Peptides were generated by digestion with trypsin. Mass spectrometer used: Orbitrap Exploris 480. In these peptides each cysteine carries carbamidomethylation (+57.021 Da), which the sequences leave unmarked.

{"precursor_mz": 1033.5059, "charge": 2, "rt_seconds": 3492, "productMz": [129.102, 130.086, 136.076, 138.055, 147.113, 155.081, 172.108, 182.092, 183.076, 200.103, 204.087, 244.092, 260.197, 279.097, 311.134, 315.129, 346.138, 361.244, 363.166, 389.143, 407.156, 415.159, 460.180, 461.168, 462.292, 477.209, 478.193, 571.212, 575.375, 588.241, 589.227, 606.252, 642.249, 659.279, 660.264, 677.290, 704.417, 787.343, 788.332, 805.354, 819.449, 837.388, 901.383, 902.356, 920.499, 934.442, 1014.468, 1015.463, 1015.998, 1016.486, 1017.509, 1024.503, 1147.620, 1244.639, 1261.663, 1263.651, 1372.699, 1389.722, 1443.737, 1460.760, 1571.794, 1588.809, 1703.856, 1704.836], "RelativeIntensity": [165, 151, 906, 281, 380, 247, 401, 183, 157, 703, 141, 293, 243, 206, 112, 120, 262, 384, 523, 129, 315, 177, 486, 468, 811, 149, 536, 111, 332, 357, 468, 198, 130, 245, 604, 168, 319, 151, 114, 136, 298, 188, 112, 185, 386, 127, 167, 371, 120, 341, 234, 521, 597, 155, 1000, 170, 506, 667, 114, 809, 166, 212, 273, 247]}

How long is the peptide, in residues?
Its length is 18 residues.

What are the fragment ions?
147.11 = y1; 260.20 = y2; 361.24 = y3; 462.29 = y4; 575.38 = y5; 704.42 = y6; 819.45 = y7; 920.50 = y8; 1147.62 = y10; 1261.66 = y11; 1389.72 = y12; 1460.76 = y13; 1588.81 = y14; 1703.86 = y15; 200.10 = b2; 363.17 = b3; 478.19 = b4; 606.25 = b5; 677.29 = b6; 805.35 = b7; 129.10 = y1-H2O; 130.09 = y1-NH3; 1017.51 = y9-NH3; 1244.64 = y11-NH3; 1372.70 = y12-NH3; 1443.74 = y13-NH3; 1571.79 = y14-NH3; 182.09 = b2-H2O; 183.08 = b2-NH3; 346.14 = b3-NH3; 460.18 = b4-H2O; 461.17 = b4-NH3; 588.24 = b5-H2O; 589.23 = b5-NH3; 659.28 = b6-H2O; 660.26 = b6-NH3; 787.34 = b7-H2O; 901.38 = b8-H2O; 902.36 = b8-NH3; 1014.47 = b9-H2O; 172.11 = a2; 1024.50 = prec-H2O^2; 244.09 = internal N(deam)Q; 279.10 = internal YN(deam); 315.13 = internal N(deam)QA; 407.16 = internal YN(deam)Q; 136.08 = Y immonium

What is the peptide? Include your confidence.
1) QAYN(deam)QAQNINTDEITTLK, 0.98